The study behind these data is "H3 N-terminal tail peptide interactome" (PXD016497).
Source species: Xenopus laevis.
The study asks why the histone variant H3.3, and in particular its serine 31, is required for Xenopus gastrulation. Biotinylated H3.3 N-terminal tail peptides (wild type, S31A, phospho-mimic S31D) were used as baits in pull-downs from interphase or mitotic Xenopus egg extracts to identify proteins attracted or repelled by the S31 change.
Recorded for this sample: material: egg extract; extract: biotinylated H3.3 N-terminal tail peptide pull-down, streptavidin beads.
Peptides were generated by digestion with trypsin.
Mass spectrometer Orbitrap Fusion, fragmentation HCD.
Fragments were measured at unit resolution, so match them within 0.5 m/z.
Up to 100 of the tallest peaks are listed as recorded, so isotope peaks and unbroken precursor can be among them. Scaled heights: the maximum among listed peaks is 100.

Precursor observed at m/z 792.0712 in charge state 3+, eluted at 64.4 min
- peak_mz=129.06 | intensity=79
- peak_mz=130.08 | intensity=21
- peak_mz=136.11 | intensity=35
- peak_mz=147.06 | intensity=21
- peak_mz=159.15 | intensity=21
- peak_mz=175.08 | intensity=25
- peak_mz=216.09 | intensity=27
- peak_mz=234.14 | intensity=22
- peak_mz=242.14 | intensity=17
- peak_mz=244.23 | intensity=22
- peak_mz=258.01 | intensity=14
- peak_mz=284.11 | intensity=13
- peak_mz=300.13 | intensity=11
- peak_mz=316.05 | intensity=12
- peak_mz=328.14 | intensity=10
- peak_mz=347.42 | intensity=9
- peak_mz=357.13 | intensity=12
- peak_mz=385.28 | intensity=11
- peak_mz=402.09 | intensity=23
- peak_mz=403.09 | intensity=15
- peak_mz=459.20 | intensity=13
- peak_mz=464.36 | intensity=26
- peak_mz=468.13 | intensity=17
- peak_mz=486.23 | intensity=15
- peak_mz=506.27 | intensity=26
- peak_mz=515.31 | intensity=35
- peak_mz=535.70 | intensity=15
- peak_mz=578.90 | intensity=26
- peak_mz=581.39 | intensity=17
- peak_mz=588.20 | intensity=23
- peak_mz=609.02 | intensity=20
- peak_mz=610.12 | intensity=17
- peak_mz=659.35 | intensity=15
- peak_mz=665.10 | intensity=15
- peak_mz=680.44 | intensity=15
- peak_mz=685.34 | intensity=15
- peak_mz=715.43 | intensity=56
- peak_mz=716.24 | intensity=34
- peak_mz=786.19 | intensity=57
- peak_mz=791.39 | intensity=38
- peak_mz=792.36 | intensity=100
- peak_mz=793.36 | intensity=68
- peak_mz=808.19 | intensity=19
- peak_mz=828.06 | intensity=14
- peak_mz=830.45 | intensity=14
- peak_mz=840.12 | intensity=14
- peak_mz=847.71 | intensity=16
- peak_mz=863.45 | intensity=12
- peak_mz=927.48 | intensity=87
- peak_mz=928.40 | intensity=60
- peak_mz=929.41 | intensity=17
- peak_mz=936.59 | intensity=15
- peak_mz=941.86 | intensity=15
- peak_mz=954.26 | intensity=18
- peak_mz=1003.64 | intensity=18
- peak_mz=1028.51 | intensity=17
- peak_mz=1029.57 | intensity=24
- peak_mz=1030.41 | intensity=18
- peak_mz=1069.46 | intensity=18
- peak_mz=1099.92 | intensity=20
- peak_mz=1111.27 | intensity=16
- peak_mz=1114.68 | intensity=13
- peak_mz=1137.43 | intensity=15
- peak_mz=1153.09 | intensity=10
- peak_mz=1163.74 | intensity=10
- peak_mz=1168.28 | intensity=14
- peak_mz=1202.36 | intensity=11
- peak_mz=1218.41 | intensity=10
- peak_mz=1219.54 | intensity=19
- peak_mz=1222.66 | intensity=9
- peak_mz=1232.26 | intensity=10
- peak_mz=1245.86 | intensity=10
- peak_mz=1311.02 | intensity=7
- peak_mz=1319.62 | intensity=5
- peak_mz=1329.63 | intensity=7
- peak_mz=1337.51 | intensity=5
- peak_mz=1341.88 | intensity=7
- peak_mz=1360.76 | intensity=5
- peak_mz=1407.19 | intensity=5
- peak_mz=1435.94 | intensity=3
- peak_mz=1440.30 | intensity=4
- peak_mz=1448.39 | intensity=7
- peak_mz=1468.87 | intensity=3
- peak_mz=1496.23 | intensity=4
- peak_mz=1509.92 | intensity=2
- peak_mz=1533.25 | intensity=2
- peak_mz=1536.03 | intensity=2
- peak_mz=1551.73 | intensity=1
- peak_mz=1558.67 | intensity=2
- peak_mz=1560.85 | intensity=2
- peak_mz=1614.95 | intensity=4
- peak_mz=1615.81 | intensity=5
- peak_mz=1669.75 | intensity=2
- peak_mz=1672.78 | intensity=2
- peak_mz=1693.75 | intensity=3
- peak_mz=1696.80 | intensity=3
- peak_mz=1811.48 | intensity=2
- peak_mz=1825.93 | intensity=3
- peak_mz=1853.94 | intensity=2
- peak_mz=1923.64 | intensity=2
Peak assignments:
147.06,y(1)+ +K
234.14,y(2)+ +S
588.20,y(5)+ +QLL
830.45,y(7)+ +IE
927.48,y(8)+ +P
464.36,y(8)++
1028.51,y(9)+ +T
578.90,y(10)++ +K
1614.95,y(14)+
808.19,y(14)++
936.59,y(16)++ +EK
1029.57,y(17)++ +W
216.09,b(2)+ +QS
1218.41,b(10)+
129.06,y(1)-H2O+
1853.94,y(16)-H2O+
300.13,b(3)-NH3+
1069.46,b(9)-H2O+
1329.63,b(11)-NH3+
715.43,b(12)-H2O++
863.45,y(15)-NH3++ or y(15)-H2O++
1114.68,b(19)++ or y(19)-H2O++
786.19,parent-H2O+++
159.15,imm(W)
928.40,y(8)+ M+1
Peptide: QSTWEKPDDMKTPIEQLLSK
Certainty: 99%
Calculated monoisotopic mass: 2373.1886 Da | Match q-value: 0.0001